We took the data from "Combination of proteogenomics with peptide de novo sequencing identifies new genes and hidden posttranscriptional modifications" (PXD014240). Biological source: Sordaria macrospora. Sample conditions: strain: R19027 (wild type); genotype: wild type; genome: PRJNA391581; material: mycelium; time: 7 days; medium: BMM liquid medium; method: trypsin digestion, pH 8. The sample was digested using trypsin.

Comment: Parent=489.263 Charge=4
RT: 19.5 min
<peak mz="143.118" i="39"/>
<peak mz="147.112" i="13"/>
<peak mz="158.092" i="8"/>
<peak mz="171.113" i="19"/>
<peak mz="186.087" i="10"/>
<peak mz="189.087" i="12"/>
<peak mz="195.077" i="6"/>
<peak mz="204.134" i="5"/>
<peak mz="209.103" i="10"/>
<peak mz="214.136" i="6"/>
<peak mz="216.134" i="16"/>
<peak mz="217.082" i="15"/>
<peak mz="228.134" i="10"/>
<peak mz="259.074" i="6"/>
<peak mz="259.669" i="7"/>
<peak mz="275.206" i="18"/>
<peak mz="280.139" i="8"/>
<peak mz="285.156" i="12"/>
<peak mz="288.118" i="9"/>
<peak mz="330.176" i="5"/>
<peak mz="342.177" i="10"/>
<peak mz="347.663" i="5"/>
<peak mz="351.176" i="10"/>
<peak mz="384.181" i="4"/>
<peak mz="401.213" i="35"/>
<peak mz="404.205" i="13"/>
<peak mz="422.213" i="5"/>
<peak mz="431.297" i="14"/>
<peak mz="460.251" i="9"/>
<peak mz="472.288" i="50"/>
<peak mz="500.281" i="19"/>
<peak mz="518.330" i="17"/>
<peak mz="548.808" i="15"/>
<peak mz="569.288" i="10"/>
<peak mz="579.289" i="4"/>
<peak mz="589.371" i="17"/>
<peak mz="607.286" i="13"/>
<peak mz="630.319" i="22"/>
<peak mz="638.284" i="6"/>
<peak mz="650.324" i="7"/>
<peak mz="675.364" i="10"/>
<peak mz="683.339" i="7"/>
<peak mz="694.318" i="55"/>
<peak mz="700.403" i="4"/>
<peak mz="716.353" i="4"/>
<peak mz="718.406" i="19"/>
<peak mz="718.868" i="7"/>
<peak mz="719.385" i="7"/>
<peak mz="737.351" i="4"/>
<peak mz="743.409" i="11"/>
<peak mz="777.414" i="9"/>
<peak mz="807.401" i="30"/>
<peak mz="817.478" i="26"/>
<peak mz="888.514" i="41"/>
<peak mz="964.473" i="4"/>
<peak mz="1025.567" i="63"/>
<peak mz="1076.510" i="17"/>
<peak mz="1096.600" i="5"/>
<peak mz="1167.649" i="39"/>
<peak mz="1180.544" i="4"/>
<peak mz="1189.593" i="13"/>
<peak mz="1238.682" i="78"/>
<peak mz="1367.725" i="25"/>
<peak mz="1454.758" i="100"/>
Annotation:
- y1, 147.112
- y2, 275.206
- y4, 431.297
- y5, 518.330
- y5++, 259.669
- y6, 589.371
- y7, 718.406
- y8, 817.478
- y9, 888.514
- y10, 1025.567
- y11, 1096.600
- y11++, 548.808
- y12, 1167.649
- y13, 1238.682
- y14, 1367.725
- y15, 1454.758
- y16++, 777.414
- b2, 216.134
- b3, 330.176
- b4, 401.213
- b5, 500.281
- b7, 716.353
- b12++, 569.288
- b14++, 683.339
- b15++, 718.868
- y7-H2O, 700.403
- y14-H2O++, 675.364
- b4-NH3, 384.181
- b6-H2O++, 285.156
- a5, 472.288
- int(NA-CO), 158.092
- int(NA), 186.087
- int(SE-CO), 189.087
- int(AH), 209.103
- int(SE), 217.082
- int(AAH), 280.139
- int(SEA), 288.118
- int(AAAH), 351.176
Match: SKNAVSEAAAHAVEASGVKK
P(correct): 99%
Modified residues: none; Formula: C82H140N26O29; Calculated mass: 1953.0280 Da; Intensity explained: 70%; Bond coverage: 17 of 19; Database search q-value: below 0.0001; Source protein: tyrosinase (SMACR_01459, A0A8S8ZTB1); Protein positions: 509-528; Neutral mass: 1953.023 Da
Likely co-fragmented peptide: GLLSM[Oxidation]ANAGK, charge 2, m/z 489.26; its peaks: b2 171.113, y2 204.134, y5 460.251, y6 607.286, y7 694.318, y8 807.401